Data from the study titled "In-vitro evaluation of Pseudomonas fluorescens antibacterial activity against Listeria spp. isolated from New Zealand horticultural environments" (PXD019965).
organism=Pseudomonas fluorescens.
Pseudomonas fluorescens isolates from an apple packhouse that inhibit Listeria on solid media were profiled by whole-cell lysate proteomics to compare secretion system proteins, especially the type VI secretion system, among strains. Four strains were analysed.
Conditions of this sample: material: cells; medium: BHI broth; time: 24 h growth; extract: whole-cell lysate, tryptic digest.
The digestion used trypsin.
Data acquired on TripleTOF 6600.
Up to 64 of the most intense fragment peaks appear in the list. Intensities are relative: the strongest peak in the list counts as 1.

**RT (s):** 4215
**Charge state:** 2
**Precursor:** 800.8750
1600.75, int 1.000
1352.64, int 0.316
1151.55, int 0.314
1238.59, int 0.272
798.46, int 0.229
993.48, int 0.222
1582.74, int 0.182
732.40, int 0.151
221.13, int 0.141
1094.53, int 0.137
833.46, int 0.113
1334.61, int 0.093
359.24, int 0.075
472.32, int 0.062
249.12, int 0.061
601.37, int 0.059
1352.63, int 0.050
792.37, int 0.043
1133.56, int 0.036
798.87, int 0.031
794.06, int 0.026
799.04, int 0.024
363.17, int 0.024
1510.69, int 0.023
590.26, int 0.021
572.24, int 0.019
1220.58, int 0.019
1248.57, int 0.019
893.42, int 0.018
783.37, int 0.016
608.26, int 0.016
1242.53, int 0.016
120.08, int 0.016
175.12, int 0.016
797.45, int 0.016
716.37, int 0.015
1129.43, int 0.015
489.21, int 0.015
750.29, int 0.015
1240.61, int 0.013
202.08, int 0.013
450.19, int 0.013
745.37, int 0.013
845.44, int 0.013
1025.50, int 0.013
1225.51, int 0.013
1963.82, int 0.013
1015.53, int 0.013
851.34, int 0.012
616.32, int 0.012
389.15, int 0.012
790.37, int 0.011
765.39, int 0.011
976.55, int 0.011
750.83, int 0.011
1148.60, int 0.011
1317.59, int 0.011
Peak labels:
y3 +ALR	359.24
y4 +I	472.32
y5 +E	601.37
y6 +M	732.40
y7 +T	833.46
y8 +C(cam)	993.48
y9 +T	1094.53
y10 +G	1151.55
y11 +S	1238.59
y12 +N	1352.63
b2 +TF	249.12
b3 +N	363.17
b4 +S	450.19
b6 +GT	608.26
b10	1129.43
b11 +I	1242.53
y10-H2O	1133.56
y11-H2O	1220.58
y12-H2O	1334.61
b5-H2O	489.21
b6-H2O	590.26
b7-H2O	750.29
b8-H2O	851.34
a2	221.13
precursor-NH3++	792.37
precursor	1600.75
imm. F	120.08
Ranked matches:
* TFNSGTC(cam)TMEIALR [99%]
PTMs: carbamidomethylation on C7; Molecular formula: C66H109N19O23S2; Precursor mass error: -1.9 ppm; Matched intensity: 72%; Measured neutral mass: 1599.735 Da